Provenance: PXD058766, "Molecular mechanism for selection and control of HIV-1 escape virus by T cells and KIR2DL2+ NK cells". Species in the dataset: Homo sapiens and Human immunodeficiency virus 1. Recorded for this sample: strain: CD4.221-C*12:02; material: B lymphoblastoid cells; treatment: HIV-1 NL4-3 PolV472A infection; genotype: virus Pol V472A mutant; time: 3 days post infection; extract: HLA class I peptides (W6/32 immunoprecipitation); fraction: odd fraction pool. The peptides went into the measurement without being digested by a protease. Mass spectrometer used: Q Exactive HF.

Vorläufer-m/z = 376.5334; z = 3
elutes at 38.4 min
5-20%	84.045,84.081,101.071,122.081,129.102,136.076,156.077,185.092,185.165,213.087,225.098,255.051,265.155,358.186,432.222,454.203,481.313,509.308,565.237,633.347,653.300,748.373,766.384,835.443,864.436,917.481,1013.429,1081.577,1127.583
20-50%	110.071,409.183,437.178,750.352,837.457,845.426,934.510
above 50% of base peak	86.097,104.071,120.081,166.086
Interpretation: PDSHQGKLVF - 0.99
Mods: none
Elemental formula: C51H78N14O15
Precursor error: +1.1 ppm
Cleavages seen: 6 of 9
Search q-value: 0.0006
Source protein: Glutamine--tRNA ligase (QARS1, P47897)
Ions assigned: 120.081 [immonium F]; 166.086 [y1]; 86.097 [immonium L/I]; 409.183 [a4]; 110.071 [immonium H]; 750.352 [b7]; 437.178 [b4]; 845.426 [b8-H2O]; 432.222 [b8²⁺]; 84.081 [immonium K-NH3]; 213.087 [b2]; 1127.583 [precursor]; 101.071 [immonium Q]; 565.237 [b5]; 225.098 [internal SH]; 185.092 [a2]; 84.045 [immonium Q-NH3]; 265.155 [y2]